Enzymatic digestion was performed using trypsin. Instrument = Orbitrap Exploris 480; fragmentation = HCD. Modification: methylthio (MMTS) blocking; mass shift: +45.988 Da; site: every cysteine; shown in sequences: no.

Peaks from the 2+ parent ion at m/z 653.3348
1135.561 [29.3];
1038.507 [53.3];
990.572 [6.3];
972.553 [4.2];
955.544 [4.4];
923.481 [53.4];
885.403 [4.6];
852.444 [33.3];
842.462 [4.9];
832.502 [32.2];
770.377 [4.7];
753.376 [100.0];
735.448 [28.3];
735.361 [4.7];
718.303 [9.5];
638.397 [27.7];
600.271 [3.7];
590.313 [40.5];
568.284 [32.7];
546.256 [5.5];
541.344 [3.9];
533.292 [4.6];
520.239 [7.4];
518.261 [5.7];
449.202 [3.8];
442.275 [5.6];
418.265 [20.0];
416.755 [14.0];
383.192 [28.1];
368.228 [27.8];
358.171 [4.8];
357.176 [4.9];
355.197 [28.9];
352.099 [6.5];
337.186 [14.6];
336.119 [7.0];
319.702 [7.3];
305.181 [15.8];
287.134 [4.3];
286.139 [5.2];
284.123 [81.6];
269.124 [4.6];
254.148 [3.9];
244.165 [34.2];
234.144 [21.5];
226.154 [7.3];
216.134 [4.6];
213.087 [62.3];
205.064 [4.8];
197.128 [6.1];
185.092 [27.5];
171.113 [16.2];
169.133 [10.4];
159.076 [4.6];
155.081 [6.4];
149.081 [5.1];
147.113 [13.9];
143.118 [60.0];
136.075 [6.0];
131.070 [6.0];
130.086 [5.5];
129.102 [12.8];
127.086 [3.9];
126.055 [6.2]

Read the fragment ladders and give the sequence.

Precursor m/z 653.3348 at 2+ works out to 1304.655 Da neutral mass.

y ladder, read from the C-terminal end, beginning with water plus a proton (19.018):
y1 147.113: +128.095 = K
y2 234.144: +87.031 = S
y3 305.181: +71.037 = A
y4 418.265: +113.084 = L/I
y5 533.292: +115.027 = D
y6 590.313: +57.021 = G
y7 753.376: +163.063 = Y
y8 852.444: +99.068 = V
y9 923.481: +71.037 = A
y10 1038.507: +115.026 = D
y11 1135.561: +97.054 = P
MH+ - last y ion: 170.10 = a gap, perhaps A + V, or G + L/I

The b series goes from the N-terminus, and its starting value is a proton (1.007):
b2 171.113: +170.106 = a gap, perhaps A + V, or G + L/I
b4 383.192: +212.079 = a gap, perhaps D + P

From these steps alone: [170.106]PDAVYGDLASK. Mass does not tell L from I, so L stands for either.

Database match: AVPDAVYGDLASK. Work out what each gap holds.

170.106: AV, 170.106 by calculation
Whole peptide: calculated 1304.661 Da, measured 1304.655.

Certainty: 99%
Peak labels: 129.102 = y(1)-H2O+; 130.086 = y(1)-NH3+; 136.075 = immonium Y; 143.118 = a(2)+; 147.113 = y(1)+; 169.133 = internal-VP-CO; 171.113 = b(2)+; 185.092 = internal-PD-CO; 197.128 = internal-VP; 213.087 = internal-PD; 216.134 = y(2)-H2O+; 234.144 = y(2)+; 284.123 = internal-PDA; 286.139 = internal-DAV; 305.181 = y(3)+; 336.119 = internal-YGD; 355.197 = a(4)+; 357.176 = internal-GDLA; 383.192 = b(4)+; 418.265 = y(4)+; 449.202 = internal-DAVY; 533.292 = y(5)+; 546.256 = internal-PDAVY; 568.284 = y(11)++; 590.313 = y(6)+; 735.361 = y(7)-H2O+; 753.376 = y(7)+; 852.444 = y(8)+; 923.481 = y(9)+; 1038.507 = y(10)+; 1135.561 = y(11)+
Apparently also in the isolation window: ASQAQNIGPVGTPPPVVAPR, charge 3, m/z 652.69; its peaks: 159.076 = b(2)+; 287.134 = b(3)+; 358.171 = b(4)+; 442.275 = y(4)+; 541.344 = y(5)+; 600.271 = b(6)+; 638.397 = y(6)+; 735.448 = y(7)+; 770.377 = b(8)+; 832.502 = y(8)+; 990.572 = y(10)+